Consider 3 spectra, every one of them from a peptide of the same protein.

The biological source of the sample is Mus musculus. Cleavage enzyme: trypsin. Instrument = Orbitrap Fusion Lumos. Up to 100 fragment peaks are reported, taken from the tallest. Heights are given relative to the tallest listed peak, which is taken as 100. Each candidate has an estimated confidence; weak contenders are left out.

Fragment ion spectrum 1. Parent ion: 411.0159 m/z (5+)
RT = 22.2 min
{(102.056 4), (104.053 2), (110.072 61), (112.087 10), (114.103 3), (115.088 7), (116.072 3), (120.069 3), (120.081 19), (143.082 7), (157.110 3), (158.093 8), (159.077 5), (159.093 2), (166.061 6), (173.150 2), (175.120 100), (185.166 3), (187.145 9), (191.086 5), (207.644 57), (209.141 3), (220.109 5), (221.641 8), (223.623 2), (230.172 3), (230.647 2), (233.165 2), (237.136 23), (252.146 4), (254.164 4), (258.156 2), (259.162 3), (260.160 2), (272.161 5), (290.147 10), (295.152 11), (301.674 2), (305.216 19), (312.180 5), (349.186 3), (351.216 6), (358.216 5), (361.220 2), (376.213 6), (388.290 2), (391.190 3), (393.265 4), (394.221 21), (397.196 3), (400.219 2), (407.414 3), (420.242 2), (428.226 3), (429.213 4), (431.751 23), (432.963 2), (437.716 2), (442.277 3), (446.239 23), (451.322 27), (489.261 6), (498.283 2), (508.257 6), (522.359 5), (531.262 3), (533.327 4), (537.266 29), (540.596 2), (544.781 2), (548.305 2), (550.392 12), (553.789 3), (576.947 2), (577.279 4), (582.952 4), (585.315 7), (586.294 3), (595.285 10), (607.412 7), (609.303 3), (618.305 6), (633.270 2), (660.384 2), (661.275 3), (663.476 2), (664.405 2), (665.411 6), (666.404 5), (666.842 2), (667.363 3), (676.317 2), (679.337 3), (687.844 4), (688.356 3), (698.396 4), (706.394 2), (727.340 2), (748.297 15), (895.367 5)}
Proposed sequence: [+304.2071]-HSMREEDFIRPSSR (0.99)
Fragment annotation: 102.056 is E immonium, 104.053 is M immonium, 110.072 is H immonium, 112.087 is R-NH3 immonium, 120.081 is F immonium, 157.110 is y1-H2O, 158.093 is y1-NH3, 175.120 is y1, 221.641 is b1++, 223.623 is y4++, 254.164 is internal RP, 301.674 is y5++, 305.216 is whole tag, 349.186 is y3, 358.216 is y6++, 397.196 is b7+++, 400.219 is b4-NH3++, 407.414 is parent-H2O^5, 428.226 is y4-H2O, 429.213 is y4-NH3, 431.751 is y7++, 442.277 is b1, 446.239 is y4, 489.261 is y8++, 508.257 is y12+++, 537.266 is y13+++, 544.781 is y9-H2O++, 553.789 is y9++, 585.315 is y5-NH3, 595.285 is b7++, 609.303 is y10-H2O++, 618.305 is y10++, 687.844 is y11-NH3++, 698.396 is y6-NH3

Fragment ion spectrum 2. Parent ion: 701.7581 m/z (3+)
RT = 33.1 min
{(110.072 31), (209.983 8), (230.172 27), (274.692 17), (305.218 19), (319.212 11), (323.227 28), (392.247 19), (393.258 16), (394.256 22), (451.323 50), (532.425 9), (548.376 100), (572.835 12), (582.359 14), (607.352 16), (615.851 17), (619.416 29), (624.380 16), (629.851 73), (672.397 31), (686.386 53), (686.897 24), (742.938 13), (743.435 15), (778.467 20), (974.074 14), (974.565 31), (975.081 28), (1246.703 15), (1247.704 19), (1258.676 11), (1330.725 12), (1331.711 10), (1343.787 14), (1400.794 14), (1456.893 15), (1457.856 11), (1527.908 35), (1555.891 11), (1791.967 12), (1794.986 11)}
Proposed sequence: [+304.2071]-YRPPPQTNLLAPK[+304.2071] (0.99)
Fragment annotation: 274.692 is y2++, 305.218 is whole tag, 451.323 is y1, 548.376 is y2, 572.835 is b7++, 607.352 is b2-NH3, 619.416 is y3, 624.380 is b2, 629.851 is b8++, 686.386 is b9++, 742.938 is b10++, 743.435 is b10++ isotope, 778.467 is b11++, 1258.676 is b8, 1527.908 is a11, 1555.891 is b11

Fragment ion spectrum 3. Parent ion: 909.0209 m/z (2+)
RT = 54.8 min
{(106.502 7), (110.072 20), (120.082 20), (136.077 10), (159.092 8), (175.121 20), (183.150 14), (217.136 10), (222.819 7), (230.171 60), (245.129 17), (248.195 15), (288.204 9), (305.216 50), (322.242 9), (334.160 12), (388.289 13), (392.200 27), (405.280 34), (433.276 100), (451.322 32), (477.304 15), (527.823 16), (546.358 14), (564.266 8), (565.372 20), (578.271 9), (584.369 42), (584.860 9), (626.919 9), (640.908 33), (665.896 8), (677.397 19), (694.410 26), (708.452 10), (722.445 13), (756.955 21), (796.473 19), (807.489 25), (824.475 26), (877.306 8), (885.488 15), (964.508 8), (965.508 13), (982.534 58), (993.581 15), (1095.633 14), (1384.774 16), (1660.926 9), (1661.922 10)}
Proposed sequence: [+304.2071]-QPFFWLENK[+304.2071] (0.99)
Fragment annotation: 120.082 is F immonium, 159.092 is W immonium, 305.216 is whole tag, 392.200 is internal PFF, 405.280 is a1, 433.276 is b1, 451.322 is y1, 565.372 is y2, 677.397 is b3, 694.410 is y3, 796.473 is a4, 807.489 is y4, 824.475 is b4, 993.581 is y5, 1384.774 is y8

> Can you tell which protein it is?
Protein-tyrosine kinase 2-beta (Ptk2b, Q9QVP9).

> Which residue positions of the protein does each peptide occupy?
QPFFWLENK (624-632), YRPPPQTNLLAPK (722-734), HSMREEDFIRPSSR (777-790).

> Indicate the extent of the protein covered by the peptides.
Of the 1009 residues in the protein, the peptides cover 36, or 4%.